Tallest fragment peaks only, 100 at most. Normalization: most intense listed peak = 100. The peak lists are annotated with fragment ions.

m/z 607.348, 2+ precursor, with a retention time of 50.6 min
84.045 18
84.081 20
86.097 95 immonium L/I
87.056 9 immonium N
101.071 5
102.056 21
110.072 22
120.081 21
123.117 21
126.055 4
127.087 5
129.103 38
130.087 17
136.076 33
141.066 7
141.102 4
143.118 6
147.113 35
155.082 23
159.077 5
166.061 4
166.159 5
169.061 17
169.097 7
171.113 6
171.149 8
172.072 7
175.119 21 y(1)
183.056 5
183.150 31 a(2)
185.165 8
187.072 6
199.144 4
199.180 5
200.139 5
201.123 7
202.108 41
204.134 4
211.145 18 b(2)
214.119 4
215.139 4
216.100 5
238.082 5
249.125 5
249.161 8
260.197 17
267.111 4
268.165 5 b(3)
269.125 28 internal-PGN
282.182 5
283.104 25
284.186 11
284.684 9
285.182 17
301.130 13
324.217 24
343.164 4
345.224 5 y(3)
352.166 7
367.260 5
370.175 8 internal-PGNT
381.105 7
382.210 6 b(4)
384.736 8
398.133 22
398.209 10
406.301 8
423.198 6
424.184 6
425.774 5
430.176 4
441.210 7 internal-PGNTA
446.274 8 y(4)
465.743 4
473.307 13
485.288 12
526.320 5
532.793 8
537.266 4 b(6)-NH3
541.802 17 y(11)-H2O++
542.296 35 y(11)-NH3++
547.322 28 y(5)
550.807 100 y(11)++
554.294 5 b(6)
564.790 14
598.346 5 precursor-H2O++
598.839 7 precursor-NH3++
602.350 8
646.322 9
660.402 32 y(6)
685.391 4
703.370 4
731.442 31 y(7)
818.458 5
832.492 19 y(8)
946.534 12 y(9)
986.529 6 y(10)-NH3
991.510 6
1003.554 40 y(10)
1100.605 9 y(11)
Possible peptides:
1. LPGNTALTTGLR - confident
Modifications: none
Molecular formula: C52H92N16O17
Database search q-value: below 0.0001
Protein's organism: Ectocarpus siliculosus
Residues the ladder does not order: G10-L11

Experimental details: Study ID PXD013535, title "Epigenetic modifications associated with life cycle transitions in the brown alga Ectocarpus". The sample material stems from Ectocarpus siliculosus. Recorded for this sample: strain: Ec32; material: histones from isolated nuclei; extract: acid-extracted histones, SDS-PAGE gel band, protease digest. The enzyme used for digestion was trypsin. Mass spectrometer Q Exactive HF-X, fragmentation HCD.